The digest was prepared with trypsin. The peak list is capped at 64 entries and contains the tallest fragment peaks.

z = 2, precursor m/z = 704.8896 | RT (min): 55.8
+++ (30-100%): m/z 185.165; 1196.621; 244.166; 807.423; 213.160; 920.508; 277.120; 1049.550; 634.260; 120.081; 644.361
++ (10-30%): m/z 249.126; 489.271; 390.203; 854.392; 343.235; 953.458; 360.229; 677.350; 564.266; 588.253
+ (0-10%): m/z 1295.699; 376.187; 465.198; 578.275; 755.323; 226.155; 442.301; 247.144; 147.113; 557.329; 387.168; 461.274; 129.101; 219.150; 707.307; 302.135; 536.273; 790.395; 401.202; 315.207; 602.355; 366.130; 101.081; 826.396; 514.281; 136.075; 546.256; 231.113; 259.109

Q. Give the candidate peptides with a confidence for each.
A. IVFELYSDVVPK
Certainty: 0.99

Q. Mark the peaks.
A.
imm F: 120.08
y1-H2O: 129.10
imm Y: 136.08
y1: 147.11
a2: 185.17
b2: 213.16
internal VF-CO: 219.15
y2-H2O: 226.16
y2: 244.17
internal VF: 247.14
internal FE-H2O: 259.11
internal FE: 277.12
internal SDV: 302.14
y3: 343.24
b3: 360.23
internal YSD: 366.13
internal VFE: 376.19
internal FEL: 390.20
internal SDVV: 401.20
y4: 442.30
a4: 461.27
internal YSDV: 465.20
b4: 489.27
y5: 557.33
b5: 602.36
y6: 644.36
y7-NH3: 790.40
y7: 807.42
y8: 920.51
y9: 1049.55
y10: 1196.62
y11: 1295.70

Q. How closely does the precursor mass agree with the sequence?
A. Calculated m/z 704.8898 implies an error of -0.2 ppm.

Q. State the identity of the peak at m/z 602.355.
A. It is b5 at m/z 602.355: the first 5 residues (IVFEL), charge 1+.

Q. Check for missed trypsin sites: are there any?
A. Zero.

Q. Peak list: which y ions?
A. y1, y2, y3, y4, y5, y6, y7, y8, y9, y10 and y11.